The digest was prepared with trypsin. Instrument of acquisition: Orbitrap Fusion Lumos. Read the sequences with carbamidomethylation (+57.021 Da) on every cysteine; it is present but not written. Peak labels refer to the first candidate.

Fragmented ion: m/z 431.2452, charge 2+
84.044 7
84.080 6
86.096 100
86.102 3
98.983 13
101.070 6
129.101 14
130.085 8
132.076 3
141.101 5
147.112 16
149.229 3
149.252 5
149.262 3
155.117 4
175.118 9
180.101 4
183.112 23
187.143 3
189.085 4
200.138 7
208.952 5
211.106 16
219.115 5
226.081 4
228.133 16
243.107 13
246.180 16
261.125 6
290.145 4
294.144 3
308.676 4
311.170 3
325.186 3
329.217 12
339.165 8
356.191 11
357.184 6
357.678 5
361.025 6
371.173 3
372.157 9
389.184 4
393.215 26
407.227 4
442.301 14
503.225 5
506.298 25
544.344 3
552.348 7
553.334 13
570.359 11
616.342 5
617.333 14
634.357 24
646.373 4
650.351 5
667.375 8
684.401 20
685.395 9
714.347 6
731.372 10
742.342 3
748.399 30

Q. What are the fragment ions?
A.
ion	m/z
y(1)+	147.112
y(2)+	246.180
y(3)+	393.215
y(4)+	506.298
y(5)+	634.357
y(6)+	748.399
b(2)+	228.133
b(3)+	356.191
y(1)-H2O+	129.101
y(1)-NH3+	130.085
y(3)-CH4SO+	329.217
y(4)-CH4SO+	442.301
y(5)-CH4SO+	570.359
y(5)-NH3+	617.333
y(6)-CH4SO+	684.401
y(6)-NH3+	731.372
b(2)-NH3+	211.106
b(3)-NH3+	339.165
a(2)+	200.138
int(NQ)	243.107
int(LM(ox))	261.125
int(QLM(ox))	389.184
int(NQLM(ox))	503.225
imm(Q-NH3)	84.044
imm(K-NH3)	84.080
imm(L/I)	86.096
imm(Q)	101.070

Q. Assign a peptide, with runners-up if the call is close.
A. LNQLM(ox)VK (99%)

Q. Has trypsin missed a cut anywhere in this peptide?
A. There are none.

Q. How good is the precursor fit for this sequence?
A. The deviation from the calculated m/z of 431.2468 is -3.6 ppm.